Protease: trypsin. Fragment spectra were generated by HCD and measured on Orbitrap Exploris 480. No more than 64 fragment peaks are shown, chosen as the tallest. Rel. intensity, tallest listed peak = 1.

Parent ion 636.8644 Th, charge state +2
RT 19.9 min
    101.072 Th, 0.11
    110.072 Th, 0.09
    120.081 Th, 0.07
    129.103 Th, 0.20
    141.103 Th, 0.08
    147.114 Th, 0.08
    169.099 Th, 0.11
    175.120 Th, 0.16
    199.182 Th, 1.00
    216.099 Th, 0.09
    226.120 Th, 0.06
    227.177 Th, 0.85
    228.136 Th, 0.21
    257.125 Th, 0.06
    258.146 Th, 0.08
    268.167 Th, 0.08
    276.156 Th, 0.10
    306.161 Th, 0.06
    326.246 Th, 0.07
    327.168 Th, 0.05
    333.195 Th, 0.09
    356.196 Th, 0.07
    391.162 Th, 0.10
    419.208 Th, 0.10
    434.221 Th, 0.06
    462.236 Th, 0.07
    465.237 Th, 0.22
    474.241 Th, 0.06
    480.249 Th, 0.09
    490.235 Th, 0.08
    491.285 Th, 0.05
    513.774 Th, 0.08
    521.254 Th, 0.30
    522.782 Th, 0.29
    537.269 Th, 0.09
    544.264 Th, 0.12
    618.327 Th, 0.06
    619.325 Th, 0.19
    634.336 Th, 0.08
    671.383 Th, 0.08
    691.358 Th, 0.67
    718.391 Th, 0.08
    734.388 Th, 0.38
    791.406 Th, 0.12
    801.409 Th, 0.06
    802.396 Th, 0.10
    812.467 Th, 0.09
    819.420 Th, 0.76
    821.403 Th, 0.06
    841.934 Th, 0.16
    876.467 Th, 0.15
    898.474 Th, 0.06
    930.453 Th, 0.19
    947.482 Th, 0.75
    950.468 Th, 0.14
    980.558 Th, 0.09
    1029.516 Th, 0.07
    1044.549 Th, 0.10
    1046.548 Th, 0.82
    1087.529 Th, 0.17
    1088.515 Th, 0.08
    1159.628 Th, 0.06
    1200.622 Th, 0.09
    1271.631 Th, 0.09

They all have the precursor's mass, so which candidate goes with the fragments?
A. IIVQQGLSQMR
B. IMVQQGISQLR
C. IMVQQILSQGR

Option: A; peptide: IIVQQGLSQMR.

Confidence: very strong, 99%
Fragment matches: 101.072: immonium Q; 175.120: y1; 199.182: a2; 216.099: int(SQ); 227.177: b2; 257.125: int(QQ); 258.146: int(GLS); 306.161: y2; 326.246: b3; 356.196: int(VQQ); 434.221: y3; 465.237: y8-H2O++; 474.241: y8++; 521.254: y4; 634.336: y5; 691.358: y6; 801.409: y7-H2O; 802.396: y7-NH3; 819.420: y7; 930.453: y8-NH3; 947.482: y8; 1029.516: y9-NH3; 1046.548: y9; 1159.628: y10
Probably co-isolated: GGIPAGTVSIPM(+15.99)R, 2+, precursor 636.34. Ions: 228.136: b3; 419.208: y3; 619.325: y5; 718.391: y6; 876.467: y8